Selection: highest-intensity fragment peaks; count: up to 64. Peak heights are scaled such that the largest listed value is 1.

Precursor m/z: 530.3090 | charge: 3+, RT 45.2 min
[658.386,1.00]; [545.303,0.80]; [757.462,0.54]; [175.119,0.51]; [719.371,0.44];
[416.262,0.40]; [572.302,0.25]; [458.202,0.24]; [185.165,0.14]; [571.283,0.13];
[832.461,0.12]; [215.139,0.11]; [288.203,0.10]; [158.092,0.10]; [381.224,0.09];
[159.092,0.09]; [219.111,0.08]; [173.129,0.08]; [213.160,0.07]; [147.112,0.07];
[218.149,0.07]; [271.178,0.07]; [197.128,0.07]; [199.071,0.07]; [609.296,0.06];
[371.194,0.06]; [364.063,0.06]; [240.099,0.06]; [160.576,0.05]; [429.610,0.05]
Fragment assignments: 175.119 (y1), 288.203 (y2), 416.262 (y3), 545.303 (y4), 658.386 (y5), 757.462 (y6), 572.302 (b6), 719.371 (b7), 832.461 (b8), 158.092 (y1-NH3), 271.178 (y2-NH3), 185.165 (int LV-CO), 213.160 (int LV), 219.111 (int AF), 371.194 (int LEQ)
Potential peptides:
  SGKLDAFLVLEQLR | 0.99
Elemental formula: C72H121N19O21
Theoretical neutral mass: 1587.8984 Da
Error: +4.2 ppm
Matched intensity: 78%
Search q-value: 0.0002
Protein match: Myosin-11 (MYH11, P35749)
Taxon: Homo sapiens
Observed mass: 1587.905 Da

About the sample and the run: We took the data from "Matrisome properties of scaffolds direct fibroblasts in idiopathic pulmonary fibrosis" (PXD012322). Organism of origin: Homo sapiens. Conditions of this sample: clinical group: healthy. enzyme=trypsin. The mass spectrometer used was Q Exactive, with HCD as the fragmentation method.